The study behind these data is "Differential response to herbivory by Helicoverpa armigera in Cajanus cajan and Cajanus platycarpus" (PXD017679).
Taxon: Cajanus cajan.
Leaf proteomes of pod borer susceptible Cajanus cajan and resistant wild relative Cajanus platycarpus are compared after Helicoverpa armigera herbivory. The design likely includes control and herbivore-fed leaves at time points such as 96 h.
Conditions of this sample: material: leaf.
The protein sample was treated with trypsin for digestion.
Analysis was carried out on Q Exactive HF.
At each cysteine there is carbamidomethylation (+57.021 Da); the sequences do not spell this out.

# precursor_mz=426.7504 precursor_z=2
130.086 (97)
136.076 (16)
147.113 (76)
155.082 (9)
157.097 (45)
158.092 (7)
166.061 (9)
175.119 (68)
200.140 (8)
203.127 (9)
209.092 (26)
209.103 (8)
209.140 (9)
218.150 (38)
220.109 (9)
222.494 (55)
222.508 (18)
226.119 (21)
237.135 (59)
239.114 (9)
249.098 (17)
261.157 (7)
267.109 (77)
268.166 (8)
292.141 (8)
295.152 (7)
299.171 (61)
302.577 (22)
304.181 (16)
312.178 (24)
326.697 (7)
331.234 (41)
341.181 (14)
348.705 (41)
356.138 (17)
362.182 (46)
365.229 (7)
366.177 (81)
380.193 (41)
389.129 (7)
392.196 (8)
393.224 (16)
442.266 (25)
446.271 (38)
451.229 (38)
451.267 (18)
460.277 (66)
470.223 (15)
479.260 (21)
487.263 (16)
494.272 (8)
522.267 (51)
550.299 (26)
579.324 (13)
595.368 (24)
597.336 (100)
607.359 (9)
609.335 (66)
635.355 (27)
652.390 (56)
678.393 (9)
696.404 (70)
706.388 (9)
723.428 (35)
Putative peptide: GVVHELAK (0.99)
PTMs: none
Molecular formula: C38H65N11O11
Precursor mass error: -0.3 ppm
Share of listed intensity explained: 64%
Organism: Cajanus cajan
Observed mass: 851.486 Da
Assigned peaks:
130.086  y1-17
147.113  y1
157.097  b2
200.140  y2-18
209.140  int VH-28
218.150  y2
237.135  int VH
239.114  int HE-28
249.098  int HE-18
267.109  int HE
299.171  y5^2
331.234  y3
348.705  y6^2
362.182  int HEL-18
365.229  a4
366.177  int VHE
380.193  int HEL
393.224  b4
442.266  y4-18
451.229  int HELA
460.277  y4
479.260  int VHEL
494.272  a5
522.267  b5
579.324  y5-18
597.336  y5
607.359  a6
635.355  b6
678.393  y6-18
696.404  y6
706.388  b7